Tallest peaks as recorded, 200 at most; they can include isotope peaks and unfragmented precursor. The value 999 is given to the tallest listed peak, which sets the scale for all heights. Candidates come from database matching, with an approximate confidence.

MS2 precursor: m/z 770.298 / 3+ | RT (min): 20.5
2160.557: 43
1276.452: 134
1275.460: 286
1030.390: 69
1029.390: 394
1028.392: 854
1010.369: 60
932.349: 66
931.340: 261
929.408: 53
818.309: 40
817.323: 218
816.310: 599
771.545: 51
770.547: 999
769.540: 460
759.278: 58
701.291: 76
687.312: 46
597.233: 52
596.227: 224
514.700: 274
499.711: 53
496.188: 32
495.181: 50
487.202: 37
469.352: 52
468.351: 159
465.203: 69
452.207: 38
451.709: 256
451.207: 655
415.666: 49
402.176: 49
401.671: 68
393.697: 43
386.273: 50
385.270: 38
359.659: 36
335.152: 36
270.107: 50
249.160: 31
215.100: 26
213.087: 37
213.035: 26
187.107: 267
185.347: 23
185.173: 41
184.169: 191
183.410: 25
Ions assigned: y2 at 335.152, y3 at 495.181, y4 at 596.227, y5 at 759.278, y6 at 816.310, y7 at 931.340, y8 at 1028.392, y8++ at 514.700, y10 at 1275.460, y8-H2O at 1010.369, internal VS at 187.107, internal PD at 213.087, internal PDG at 270.107, y3 isotope at 496.188, y4 isotope at 597.233, y7 isotope at 932.349, y8 isotope at 1029.390, y8 2nd isotope at 1030.390
Possible sequences:
1. GDVKC[Carbamidomethyl]DMEVSC[Carbamidomethyl]PDGYTC[Carbamidomethyl]C[Carbamidomethyl]R, probability 90%
Elemental formula: C89H141N27O35S5
Share of listed intensity explained: 47%
Protein match: Progranulin (GRN, P28799)
Neutral mass: 2307.872 Da

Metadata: In terms of species, the sample is from Homo sapiens. Sample details: material: urine; method: MStern blot, Q Exactive, 75 min gradient, DDA. MS2 fragmentation method: HCD.